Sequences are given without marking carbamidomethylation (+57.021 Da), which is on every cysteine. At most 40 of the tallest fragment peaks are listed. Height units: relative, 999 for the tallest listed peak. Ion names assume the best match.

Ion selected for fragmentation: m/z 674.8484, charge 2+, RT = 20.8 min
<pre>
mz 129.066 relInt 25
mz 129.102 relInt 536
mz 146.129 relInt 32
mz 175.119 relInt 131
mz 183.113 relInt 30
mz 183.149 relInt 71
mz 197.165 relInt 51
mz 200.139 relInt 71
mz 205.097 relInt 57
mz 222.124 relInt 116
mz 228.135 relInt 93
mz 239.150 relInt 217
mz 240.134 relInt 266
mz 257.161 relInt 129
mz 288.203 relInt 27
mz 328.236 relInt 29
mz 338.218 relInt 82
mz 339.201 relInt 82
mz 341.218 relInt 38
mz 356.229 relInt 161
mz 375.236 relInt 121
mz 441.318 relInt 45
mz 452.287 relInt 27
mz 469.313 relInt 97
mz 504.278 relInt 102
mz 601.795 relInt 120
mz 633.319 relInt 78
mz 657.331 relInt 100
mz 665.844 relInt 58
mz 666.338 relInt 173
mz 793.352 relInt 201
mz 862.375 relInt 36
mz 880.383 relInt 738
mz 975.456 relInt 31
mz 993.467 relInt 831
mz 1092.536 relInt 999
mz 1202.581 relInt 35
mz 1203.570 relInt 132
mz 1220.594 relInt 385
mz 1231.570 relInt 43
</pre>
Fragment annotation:
175.119 y1 +R
288.203 y2 +I
375.236 y3 +S
504.278 y4 +E
633.319 y5 +E
793.352 y6 +C
880.383 y7 +S
993.467 y8 +L
1092.536 y9 +V
1220.594 y10 +Q
257.161 b2 +KQ
356.229 b3 +V
469.313 b4 +L
862.375 y7-H2O
975.456 y8-H2O
1202.581 y10-H2O
1203.570 y10-NH3
601.795 y10-H2O++
239.150 b2-H2O
240.134 b2-NH3
338.218 b3-H2O
339.201 b3-NH3
452.287 b4-NH3
328.236 a3
441.318 a4
665.844 precursor-H2O++
666.338 precursor-NH3++
200.139 int. QV-CO
228.135 int. QV
341.218 int. QVL
Sequence: KQVLSCEESIR
Confidence in the match: firm
Mods: only the fixed ones; Elemental formula: C55H97N17O20S; Monoisotopic mass: 1347.6816 Da; Precursor mass error: +0.4 ppm; Intensity explained: 84%; Neutral mass: 1347.682 Da; Order not fixed by the main ion series: none

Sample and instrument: Recorded for this sample: run type: standard. Fragmentation technique: HCD. The sample consists of synthetic peptides.